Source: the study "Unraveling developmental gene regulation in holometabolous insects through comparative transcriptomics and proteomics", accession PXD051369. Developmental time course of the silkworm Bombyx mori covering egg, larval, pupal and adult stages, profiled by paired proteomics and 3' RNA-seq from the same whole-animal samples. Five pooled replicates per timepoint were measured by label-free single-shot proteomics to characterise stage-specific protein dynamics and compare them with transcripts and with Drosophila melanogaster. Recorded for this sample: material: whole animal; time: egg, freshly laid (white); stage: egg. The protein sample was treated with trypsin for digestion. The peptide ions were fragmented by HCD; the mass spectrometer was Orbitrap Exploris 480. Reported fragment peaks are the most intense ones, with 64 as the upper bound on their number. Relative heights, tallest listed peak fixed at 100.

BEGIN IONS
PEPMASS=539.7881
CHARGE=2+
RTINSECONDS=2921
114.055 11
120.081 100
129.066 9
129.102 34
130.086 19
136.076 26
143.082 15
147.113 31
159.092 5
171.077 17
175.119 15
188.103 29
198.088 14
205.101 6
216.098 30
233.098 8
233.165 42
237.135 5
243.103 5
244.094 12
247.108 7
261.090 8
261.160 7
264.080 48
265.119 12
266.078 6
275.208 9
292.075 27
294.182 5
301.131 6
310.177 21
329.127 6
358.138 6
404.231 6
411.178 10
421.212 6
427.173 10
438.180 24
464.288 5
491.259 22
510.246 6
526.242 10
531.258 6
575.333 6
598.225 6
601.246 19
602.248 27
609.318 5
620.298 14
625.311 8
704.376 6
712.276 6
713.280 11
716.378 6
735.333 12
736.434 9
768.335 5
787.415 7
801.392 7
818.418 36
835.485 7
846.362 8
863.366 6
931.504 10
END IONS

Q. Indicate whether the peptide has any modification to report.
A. No, there is none to report.

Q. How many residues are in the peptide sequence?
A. The peptide has 8 residues.

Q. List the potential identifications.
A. FLNENWKK
How sure: 99%
Alternative assignments: -

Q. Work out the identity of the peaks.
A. 147.113 -> y1+; 275.208 -> y2+; 575.333 -> y4+; 704.376 -> y5+; 818.418 -> y6+; 931.504 -> y7+; 261.160 -> b2+; 129.102 -> y1-H2O+; 130.086 -> y1-NH3+; 801.392 -> y6-NH3+; 233.165 -> a2+; 358.138 -> NEN internal; 120.081 -> F immonium; 159.092 -> W immonium
Probable co-eluting peptide: SWHVVM(+15.99)QDESTQR/3 at m/z 540.25, with 175.119 -> y1+; 411.178 -> b3+; 491.259 -> y4+; 510.246 -> b4+; 609.318 -> b5+; 620.298 -> y5+; 735.333 -> y6+